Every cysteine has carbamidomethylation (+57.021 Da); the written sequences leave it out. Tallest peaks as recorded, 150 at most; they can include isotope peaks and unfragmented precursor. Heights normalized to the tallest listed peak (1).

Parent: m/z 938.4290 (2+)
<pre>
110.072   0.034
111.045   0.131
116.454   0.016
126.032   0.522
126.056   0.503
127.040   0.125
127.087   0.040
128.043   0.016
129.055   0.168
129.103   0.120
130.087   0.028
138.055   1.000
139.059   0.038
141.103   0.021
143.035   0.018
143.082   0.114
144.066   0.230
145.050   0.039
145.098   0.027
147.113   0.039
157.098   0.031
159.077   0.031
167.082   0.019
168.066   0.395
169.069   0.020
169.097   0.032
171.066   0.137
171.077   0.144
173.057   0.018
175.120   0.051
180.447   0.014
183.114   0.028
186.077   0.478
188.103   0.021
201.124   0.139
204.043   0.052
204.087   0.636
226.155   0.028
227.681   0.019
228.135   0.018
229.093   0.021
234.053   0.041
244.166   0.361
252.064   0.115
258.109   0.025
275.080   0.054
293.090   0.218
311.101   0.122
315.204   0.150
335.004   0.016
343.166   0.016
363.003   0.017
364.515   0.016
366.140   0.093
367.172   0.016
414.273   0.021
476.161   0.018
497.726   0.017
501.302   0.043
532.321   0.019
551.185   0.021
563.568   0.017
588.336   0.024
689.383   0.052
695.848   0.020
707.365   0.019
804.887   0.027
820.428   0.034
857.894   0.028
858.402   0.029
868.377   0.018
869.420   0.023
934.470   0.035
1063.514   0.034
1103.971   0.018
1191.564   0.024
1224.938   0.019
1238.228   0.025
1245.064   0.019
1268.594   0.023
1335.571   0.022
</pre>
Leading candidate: DLNNNNQENMTSSVAPK [90%]
Calculated mass: 1874.8429 Da; Precursor error: +0.3 ppm; Backbone bonds with an ion: 12 of 16; Measured neutral mass: 1874.843 Da
Fragment assignments:
- y1-H2O, 129.103
- y1-NH3, 130.087
- y1, 147.113
- a2, 201.124
- y2-H2O, 226.155
- y2, 244.166
- y3, 315.204
- b3, 343.166
- y4, 414.273
- y5, 501.302
- y6, 588.336
- y7, 689.383
- y8, 820.428
- y9, 934.470
- y10, 1063.514
- y11, 1191.564

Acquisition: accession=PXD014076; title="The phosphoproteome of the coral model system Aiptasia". Sample source (organism): Exaiptasia diaphana. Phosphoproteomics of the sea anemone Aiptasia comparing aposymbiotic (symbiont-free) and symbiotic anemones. Conditions of this sample: material: whole anemones; extract: TiO2 phosphopeptide enrichment after high pH fractionation. Proteolytic enzyme: trypsin. Peaks come from MaxQuant's processed lists, in which most multiply charged fragments are given as 1+.